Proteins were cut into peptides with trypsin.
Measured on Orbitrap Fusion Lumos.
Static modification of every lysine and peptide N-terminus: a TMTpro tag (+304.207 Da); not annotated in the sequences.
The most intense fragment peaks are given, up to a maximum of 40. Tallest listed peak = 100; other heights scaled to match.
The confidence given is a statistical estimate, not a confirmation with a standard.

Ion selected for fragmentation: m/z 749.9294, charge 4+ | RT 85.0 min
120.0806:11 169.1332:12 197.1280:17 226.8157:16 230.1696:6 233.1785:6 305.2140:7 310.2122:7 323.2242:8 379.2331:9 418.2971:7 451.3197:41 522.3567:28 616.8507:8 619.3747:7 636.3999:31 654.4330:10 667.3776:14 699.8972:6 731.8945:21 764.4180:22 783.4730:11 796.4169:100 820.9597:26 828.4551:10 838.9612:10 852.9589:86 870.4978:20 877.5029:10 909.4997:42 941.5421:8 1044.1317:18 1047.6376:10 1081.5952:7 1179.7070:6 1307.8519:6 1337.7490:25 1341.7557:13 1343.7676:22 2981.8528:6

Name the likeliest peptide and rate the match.
KM(ox)FSNTEELLPVISFNAK (prob. 99%)

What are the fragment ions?
- y1, 451.3197
- y2, 522.3567
- y3, 636.3999
- y4, 783.4730
- y5, 870.4978
- y8, 1179.7070
- b5(2+), 616.8507
- b6(2+), 667.3776
- b7(2+), 731.8945
- b8(2+), 796.4169
- b9(2+), 852.9589
- b10(2+), 909.4997
- y3-NH3, 619.3747
- internal PV-CO, 169.1332
- internal PV, 197.1280
- internal LPV, 310.2122
- imm F, 120.0806
- intact tag, 305.2140

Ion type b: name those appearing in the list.
b5, b6, b7, b8, b9 and b10.